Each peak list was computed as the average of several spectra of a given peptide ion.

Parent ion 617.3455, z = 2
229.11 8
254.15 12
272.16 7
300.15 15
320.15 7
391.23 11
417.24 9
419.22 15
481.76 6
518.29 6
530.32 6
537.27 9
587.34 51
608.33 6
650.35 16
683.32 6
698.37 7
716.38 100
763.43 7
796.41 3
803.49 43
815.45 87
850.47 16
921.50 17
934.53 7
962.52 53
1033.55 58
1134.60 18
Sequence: VTAFVEGLLER
Reliability: 99%
Modifications: none; Calculated mass: 1232.6765 Da; Bond coverage: 8 of 10; Order taken from the database: L9-R11
Peaks accounted for:
417.24 → y3 +LER
530.32 → y4 +L
587.34 → y5 +G
716.38 → y6 +E
815.45 → y7 +V
962.52 → y8 +F
481.76 → y8(2+)
1033.55 → y9 +A
1134.60 → y10 +T
272.16 → b3 +VTA
419.22 → b4 +F
518.29 → b5 +V
698.37 → y6-H2O
254.15 → b3-H2O
391.23 → a4
608.33 → p-H2O(2+)
229.11 → internal-VE
300.15 → internal-EGL
320.15 → internal-TAF

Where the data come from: The specimen is from Zea mays. Peptide fragmentation: CID.